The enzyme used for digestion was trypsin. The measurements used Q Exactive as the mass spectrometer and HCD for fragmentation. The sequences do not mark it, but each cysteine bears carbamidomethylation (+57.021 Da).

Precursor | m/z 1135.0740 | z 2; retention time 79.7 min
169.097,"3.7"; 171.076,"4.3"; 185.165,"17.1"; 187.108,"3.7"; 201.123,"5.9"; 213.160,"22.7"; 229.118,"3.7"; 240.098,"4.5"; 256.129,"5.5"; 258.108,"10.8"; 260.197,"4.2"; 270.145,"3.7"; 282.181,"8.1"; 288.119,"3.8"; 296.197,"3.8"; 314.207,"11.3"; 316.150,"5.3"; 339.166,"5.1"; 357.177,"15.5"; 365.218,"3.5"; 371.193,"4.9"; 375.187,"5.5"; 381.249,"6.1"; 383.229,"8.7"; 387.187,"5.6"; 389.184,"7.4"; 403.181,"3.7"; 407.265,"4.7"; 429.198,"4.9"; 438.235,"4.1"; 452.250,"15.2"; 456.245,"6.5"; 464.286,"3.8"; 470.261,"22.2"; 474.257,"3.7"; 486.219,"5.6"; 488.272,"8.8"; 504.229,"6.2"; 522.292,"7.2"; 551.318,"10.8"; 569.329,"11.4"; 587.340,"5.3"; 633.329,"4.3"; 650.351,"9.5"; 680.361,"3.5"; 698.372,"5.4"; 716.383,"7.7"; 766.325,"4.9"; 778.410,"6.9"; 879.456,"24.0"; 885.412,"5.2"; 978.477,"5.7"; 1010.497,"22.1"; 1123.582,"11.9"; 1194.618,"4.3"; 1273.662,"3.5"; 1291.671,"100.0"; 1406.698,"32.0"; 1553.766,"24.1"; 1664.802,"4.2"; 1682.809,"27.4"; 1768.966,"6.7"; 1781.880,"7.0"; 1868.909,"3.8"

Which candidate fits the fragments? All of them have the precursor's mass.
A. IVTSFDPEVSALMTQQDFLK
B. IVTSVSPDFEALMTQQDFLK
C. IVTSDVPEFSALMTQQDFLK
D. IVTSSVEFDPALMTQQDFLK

Candidate D.

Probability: 99%
Assignments: 169.097 = int(PA), 185.165 = a2, 187.108 = int(SV), 201.123 = int(VT), 213.160 = b2, 229.118 = int(VE), 260.197 = y2, 282.181 = int(PAL), 296.197 = b3-18, 314.207 = b3, 316.150 = int(SVE), 375.187 = int(VTSS), 383.229 = b4-18, 403.181 = int(SSVE), 407.265 = y3, 470.261 = b5-18, 488.272 = b5, 522.292 = y4, 569.329 = b6-18, 587.340 = b6, 633.329 = y5-17, 650.351 = y5, 698.372 = b7-18, 716.383 = b7, 778.410 = y6, 879.456 = y7, 978.477 = b9, 1010.497 = y8, 1123.582 = y9, 1194.618 = y10, 1273.662 = y11-18, 1291.671 = y11, 1406.698 = y12, 1553.766 = y13, 1664.802 = y14-18, 1682.809 = y14, 1781.880 = y15, 1868.909 = y16